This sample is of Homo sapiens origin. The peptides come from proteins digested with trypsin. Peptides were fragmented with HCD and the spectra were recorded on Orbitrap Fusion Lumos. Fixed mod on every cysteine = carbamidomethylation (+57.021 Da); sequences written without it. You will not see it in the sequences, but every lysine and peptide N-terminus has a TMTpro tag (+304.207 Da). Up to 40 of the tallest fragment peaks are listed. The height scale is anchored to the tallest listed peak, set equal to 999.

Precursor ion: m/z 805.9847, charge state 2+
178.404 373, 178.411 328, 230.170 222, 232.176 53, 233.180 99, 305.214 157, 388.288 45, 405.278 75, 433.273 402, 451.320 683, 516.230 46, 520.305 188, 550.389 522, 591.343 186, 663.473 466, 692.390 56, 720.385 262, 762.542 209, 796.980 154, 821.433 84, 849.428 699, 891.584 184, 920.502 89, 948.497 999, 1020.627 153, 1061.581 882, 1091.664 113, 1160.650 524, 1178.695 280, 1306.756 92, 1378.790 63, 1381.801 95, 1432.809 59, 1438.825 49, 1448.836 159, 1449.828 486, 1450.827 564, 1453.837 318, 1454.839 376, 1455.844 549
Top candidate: QSAEEVIVK (confidence 0.99)
Elemental formula: C59[13C]14H125N13[15N]4O22 | Theoretical neutral mass: 1609.9536 Da | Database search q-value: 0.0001 | Taxon: Homo sapiens | Observed mass: 1609.955 Da | Residues whose order the peaks leave open: none
Fragment matches:
b6	948.497
b7	1061.581
b5	849.428
y1	451.320
b8	1160.650
y2	550.389
y3	663.473
b1	433.273
y8	1178.695
b4	720.385
y4	762.542
b2	520.305
b3	591.343
y5	891.584
tag ion	305.214
parent-H2O++	796.980
y6	1020.627
y7	1091.664
a6	920.502
a5	821.433
a1	405.278
a4	692.390